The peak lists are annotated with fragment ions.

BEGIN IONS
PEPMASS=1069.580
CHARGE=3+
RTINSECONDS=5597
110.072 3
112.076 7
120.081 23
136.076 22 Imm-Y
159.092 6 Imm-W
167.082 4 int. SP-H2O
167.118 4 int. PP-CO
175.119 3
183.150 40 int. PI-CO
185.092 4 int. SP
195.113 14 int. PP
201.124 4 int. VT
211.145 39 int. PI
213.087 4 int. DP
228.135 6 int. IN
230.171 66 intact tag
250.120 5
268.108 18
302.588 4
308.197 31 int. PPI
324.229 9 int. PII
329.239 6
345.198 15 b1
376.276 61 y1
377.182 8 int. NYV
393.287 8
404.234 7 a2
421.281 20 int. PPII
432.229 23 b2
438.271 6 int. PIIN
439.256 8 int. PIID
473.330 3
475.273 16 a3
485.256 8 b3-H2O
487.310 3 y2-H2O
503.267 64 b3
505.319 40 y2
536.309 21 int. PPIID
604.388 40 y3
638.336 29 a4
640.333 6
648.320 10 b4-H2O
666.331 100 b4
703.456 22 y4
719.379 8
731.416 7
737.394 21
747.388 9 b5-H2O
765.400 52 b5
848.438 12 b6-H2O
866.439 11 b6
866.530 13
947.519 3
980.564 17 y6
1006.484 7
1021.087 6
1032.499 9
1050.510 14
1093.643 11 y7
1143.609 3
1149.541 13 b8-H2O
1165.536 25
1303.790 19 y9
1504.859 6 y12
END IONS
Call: [TMT6plex]-DSAYVTWDPPIIDGGSPIINYVVEK[TMT6plex] [0.99]
Modified residues: a TMT 6/10/11-plex tag on the N-terminus and a TMT 6/10/11-plex tag on K25 | Calculated monoisotopic mass: 3205.6953 Da | Explained intensity: 82% | Bond coverage: 14 of 24 | Protein: Titin (Ttn, A2ASS6) | Protein positions: 21590-21614 | Order not fixed by the main ion series: W7-D13, G14-S16, P17-I18, N20-Y21

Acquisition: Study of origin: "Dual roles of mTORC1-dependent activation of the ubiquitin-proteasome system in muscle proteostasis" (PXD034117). The sample derives from Mus musculus. Sample details: material: skeletal muscle. Digest: trypsin. Analysis was carried out on Q Exactive HF.